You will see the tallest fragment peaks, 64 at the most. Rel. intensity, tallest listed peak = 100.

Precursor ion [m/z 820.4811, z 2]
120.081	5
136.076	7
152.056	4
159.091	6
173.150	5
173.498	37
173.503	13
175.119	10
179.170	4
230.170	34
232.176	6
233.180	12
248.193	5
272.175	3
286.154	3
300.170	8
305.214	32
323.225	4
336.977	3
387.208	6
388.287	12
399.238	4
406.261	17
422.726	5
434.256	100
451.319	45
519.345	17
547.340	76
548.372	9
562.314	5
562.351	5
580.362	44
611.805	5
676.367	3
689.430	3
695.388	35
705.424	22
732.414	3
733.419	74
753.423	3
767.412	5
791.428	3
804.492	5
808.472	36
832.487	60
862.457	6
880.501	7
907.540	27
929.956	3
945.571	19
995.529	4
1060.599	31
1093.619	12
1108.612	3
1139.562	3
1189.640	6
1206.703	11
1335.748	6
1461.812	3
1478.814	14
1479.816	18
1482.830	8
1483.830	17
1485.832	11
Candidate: (tmtpro)-ELWVIDEK(tmtpro) (0.99)
Intensity explained: 69%; Measured neutral mass: 1638.948 Da; Order not fixed by the main ion series: none
Assigned peaks: 451.319: y1 | 580.362: y2 | 695.388: y3 | 808.472: y4 | 907.540: y5 | 1093.619: y6 | 1206.703: y7 | 434.256: b1 | 547.340: b2 | 733.419: b3 | 832.487: b4 | 945.571: b5 | 1060.599: b6 | 1189.640: b7 | 562.351: y2-18 | 406.261: a1 | 519.345: a2 | 705.424: a3 | 804.492: a4 | 272.175: LW-28 internal | 286.154: WV internal | 300.170: LW internal | 399.238: LWV internal | 159.091: immonium W | 305.214: cleaved tag

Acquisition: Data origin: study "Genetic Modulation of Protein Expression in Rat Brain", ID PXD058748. The specimen is from Rattus norvegicus. Enzyme: trypsin. Fragmentation was carried out by HCD, with Orbitrap Fusion as the instrument.